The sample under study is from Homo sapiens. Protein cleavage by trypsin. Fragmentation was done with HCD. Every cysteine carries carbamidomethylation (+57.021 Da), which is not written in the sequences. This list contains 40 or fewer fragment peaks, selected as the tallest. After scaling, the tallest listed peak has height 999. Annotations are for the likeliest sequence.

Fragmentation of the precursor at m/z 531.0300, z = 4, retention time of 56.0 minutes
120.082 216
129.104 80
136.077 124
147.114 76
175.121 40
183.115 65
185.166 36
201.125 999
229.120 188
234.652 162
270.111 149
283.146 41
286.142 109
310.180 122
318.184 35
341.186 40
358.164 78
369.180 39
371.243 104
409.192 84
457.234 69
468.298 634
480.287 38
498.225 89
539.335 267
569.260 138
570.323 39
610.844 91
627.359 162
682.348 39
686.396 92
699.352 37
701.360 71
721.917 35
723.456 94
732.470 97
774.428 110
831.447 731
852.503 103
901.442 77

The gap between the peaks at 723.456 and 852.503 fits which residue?
The observed gap, 129.047, agrees with the residue mass of glutamate (E), 129.043.

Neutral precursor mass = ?
2120.091 Da, found by subtracting 1.00728 from the m/z and multiplying the difference by 4.

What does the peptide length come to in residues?
20 amino acid residues.

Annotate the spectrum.
175.121 = y1 +R, 371.243 = y3 +PV, 468.298 = y4 +P, 234.652 = y4^2+, 539.335 = y5 +A, 723.456 = y7 +AL, 852.503 = y8 +E, 610.844 = y12^2+, 457.234 = b4, 570.323 = b5 +L, 701.360 = b6 +M, 901.442 = b8 +EA, 310.180 = b3-H2O, 185.166 = a2, 270.111 = int PGD, 358.164 = int DEL, 369.180 = int PGDV, 498.225 = int PGDVE, 569.260 = int PGDVEA

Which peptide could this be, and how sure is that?
LVDELMEAPGDVEALAPPVR, near certain, 98%

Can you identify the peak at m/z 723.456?
m/z 723.456 is labelled y7, which refers to the last 7 residues (ALAPPVR), charge 1+.

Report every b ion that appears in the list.
b4, b5, b6 and b8.